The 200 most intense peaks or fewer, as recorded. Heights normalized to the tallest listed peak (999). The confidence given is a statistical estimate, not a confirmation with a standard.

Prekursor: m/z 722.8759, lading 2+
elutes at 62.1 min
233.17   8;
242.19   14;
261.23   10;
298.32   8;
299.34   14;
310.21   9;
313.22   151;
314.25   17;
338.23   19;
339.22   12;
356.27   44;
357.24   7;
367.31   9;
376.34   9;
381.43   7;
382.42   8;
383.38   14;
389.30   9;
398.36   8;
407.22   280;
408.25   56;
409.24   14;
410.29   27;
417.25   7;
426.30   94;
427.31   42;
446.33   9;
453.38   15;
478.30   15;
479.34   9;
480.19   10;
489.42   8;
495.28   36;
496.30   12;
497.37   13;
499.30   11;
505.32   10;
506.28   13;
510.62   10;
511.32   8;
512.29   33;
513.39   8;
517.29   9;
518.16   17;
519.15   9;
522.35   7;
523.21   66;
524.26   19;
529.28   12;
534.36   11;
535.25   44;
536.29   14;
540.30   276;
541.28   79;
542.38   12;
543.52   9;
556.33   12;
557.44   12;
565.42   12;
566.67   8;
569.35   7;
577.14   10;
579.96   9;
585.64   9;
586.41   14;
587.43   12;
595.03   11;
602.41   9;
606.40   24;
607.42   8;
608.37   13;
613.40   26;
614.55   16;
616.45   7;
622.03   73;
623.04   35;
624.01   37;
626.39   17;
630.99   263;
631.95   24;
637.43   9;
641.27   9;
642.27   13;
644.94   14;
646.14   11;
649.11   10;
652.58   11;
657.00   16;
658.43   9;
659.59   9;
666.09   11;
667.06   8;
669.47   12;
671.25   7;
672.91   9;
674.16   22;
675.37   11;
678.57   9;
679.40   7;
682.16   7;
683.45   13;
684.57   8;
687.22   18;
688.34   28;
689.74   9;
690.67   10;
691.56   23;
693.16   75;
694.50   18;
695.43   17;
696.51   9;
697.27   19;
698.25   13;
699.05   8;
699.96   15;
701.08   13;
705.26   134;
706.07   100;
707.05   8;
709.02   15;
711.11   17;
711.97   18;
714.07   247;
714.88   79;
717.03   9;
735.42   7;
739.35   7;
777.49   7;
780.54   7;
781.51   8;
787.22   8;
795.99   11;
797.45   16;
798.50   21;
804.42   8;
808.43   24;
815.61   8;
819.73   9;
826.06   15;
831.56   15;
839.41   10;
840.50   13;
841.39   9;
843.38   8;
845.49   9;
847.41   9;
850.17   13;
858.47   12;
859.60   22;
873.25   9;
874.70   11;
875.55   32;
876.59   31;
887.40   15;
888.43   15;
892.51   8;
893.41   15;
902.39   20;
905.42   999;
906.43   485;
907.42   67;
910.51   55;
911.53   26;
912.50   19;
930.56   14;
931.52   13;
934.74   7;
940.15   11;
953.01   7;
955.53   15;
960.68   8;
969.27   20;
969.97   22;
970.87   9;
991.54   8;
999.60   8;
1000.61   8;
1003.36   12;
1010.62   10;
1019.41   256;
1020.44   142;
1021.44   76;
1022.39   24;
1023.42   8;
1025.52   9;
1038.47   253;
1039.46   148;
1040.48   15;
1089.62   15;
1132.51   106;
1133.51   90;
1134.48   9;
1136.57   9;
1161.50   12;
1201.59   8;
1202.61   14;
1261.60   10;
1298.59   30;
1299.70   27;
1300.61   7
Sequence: AIQLNPDSAQPYK
Est. probability: 0.99
Elemental formula: C64H101N17O21
Monoisotopic mass: 1443.7358 Da
Mass error: +1.0 ppm
Explained intensity: 60%
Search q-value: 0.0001
Observed mass: 1443.737 Da
Order not shown by the fragments: A1-I2, D7-S8, P11-Y12
Labelled peaks: 905.42: y8 | 906.43: y8 M+1 | 407.22: y3 | 540.30: b5 | 630.99: y11²⁺ | 1019.41: y9 | 1038.47: b10 | 714.07: prec-H2O²⁺ | 313.22: b3 | 1039.46: b10 M+1 | 1020.44: y9 M+1 | 1132.51: y10 | 426.30: b4 | 1133.51: y10 M+1 | 541.28: b5 M+1 | 523.21: b5-NH3 | 910.51: b9 | 535.25: y4 | 512.29: a5 | 1298.59: b12 | 1299.70: b12 M+1 | 911.53: b9 M+1 | 808.43: y7 | 606.40: y5 | 524.26: b5-NH3 M+1 | 536.29: y4 M+1 | 607.42: y5 M+1

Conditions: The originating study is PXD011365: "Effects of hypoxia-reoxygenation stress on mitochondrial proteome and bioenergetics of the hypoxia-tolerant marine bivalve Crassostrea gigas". Taxon: Magallana gigas. Sample details: material: gill mitochondria; extract: phosphoprotein-enriched mitochondrial proteins. The proteins were cleaved with trypsin. How were the ions fragmented? By CID. MS2 resolution: low (0.5 m/z tolerance).